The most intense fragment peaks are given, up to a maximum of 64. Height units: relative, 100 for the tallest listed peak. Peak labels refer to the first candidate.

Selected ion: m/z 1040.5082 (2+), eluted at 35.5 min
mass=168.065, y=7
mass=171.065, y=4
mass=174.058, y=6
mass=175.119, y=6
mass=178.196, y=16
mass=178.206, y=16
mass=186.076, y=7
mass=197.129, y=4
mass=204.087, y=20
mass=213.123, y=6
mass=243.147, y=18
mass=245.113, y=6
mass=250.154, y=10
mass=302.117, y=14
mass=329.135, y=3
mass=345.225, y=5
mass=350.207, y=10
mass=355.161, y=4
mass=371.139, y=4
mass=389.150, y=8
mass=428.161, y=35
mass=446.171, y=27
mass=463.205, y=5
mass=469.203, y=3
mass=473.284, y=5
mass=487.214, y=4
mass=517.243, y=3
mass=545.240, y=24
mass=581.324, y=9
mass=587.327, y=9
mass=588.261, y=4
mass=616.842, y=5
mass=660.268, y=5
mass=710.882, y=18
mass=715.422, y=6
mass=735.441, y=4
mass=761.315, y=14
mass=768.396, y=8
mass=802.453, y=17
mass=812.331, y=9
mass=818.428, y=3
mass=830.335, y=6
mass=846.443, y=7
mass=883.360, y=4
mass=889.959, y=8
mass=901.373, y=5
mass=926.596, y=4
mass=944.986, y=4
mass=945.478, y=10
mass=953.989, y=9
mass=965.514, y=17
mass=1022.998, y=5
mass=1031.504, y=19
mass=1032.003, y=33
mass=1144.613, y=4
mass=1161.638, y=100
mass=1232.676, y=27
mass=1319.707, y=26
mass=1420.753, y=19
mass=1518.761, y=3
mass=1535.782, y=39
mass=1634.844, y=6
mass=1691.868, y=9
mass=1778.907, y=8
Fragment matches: 174.06 (b1); 175.12 (y1); 197.13 (PV internal); 243.15 (KN internal); 302.12 (b2); 345.23 (y3); 371.14 (b3-18); 389.15 (b3); 428.16 (b4-18); 446.17 (b4); 473.28 (y5); 517.24 (a5); 545.24 (b5); 581.32 (y11^2+); 587.33 (y6); 616.84 (y12^2+); 660.27 (b6); 710.88 (y14^2+); 715.42 (y7); 761.32 (b7); 768.40 (y15^2+); 802.45 (y8); 830.34 (b8-18); 846.44 (y17^2+); 889.96 (y18^2+); 901.37 (b9-18); 944.99 (y19-18^2+); 945.48 (y19-17^2+); 953.99 (y19^2+); 965.51 (y9); 1031.50 (parent-18^2+); 1032.00 (parent-17^2+); 1144.61 (y11-17); 1161.64 (y11); 1232.68 (y12); 1319.71 (y13); 1420.75 (y14); 1518.76 (y15-17); 1535.78 (y15); 1634.84 (y16); 1691.87 (y17); 1778.91 (y18)
Best hit: [+42.0106]-MQSGVDTSAPVYSKNGAAVR, probability 99%
PTMs: acetylation on the N-terminus | Error: -1.8 ppm | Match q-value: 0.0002 | Source protein: alanine transaminase (LOC112287353, A0A2K1JYI1) | Position in protein: 1-20 | Observed mass: 2079.002 Da | Residues the ladder does not order: P10-V11, G16-A17, A18-V19

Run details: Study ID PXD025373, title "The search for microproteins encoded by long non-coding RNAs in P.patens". Sample species: Physcomitrium patens. Sample details: material: gametophore; extract: endogenous peptides. These peptides were analyzed without prior protease digestion. Mass spectrometer Q Exactive HF, fragmentation HCD.